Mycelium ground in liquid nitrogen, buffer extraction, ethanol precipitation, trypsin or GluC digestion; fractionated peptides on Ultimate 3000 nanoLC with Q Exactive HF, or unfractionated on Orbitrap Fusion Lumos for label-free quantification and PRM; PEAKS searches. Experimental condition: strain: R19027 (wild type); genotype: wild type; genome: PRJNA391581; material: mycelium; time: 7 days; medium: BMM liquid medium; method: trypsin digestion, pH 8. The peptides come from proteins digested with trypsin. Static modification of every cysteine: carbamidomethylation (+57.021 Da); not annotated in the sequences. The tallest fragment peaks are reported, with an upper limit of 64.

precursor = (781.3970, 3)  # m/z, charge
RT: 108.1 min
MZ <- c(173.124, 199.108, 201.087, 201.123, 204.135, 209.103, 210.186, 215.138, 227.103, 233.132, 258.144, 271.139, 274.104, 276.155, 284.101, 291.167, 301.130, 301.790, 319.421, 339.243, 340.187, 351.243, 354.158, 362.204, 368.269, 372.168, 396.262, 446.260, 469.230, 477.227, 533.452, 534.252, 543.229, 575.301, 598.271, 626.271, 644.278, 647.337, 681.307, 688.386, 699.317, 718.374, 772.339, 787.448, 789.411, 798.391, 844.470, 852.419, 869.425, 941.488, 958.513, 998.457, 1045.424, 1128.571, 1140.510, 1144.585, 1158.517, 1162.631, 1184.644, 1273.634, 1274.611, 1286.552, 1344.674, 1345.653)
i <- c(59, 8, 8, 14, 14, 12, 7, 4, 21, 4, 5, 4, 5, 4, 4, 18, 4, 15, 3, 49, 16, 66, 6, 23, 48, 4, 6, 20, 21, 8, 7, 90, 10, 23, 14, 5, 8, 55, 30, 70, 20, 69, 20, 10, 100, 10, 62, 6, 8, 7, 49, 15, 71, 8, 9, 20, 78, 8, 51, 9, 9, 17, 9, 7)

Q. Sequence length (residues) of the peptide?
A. Number of residues: 21.

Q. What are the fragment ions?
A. 201.123 (b2); 258.144 (y2-H2O); 271.139 (NGV internal); 276.155 (y2); 340.187 (IPE internal); 446.260 (y4); 469.230 (PELE internal); 575.301 (y5); 598.271 (PELEE internal); 688.386 (y6); 699.317 (PELEET internal); 787.448 (y7); 798.391 (b7); 844.470 (y8); 941.488 (y9-NH3); 958.513 (y9); 1144.585 (y10); 1273.634 (y11); 1344.674 (y12)

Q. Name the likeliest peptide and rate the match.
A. SIPELEETVAEWNGVLEGLEK
Confidence: 0.99
Also possible: none

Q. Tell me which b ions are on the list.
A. b2 and b7.

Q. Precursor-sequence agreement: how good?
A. m/z calculated: 781.3969. Resulting error: +0.1 ppm.